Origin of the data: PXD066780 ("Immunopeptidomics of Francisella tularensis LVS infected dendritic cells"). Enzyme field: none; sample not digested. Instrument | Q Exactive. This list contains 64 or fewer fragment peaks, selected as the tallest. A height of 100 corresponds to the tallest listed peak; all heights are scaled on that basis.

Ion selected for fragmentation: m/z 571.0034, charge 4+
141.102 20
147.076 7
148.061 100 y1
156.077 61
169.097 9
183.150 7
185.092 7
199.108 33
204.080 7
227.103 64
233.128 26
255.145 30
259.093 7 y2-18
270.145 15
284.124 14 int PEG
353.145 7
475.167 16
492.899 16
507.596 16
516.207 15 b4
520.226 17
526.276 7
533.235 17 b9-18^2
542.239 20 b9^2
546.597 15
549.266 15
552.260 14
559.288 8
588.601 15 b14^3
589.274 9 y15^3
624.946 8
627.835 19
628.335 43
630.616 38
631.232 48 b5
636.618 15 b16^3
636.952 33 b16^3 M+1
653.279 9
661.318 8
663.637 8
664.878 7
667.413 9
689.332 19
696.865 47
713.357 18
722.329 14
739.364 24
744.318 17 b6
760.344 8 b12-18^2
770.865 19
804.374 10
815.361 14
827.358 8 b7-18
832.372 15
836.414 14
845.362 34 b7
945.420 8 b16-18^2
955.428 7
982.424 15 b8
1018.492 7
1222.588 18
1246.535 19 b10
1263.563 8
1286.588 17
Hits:
- DDREDITHTYKYPEGSPEE | 99%
Matched intensity: 33%
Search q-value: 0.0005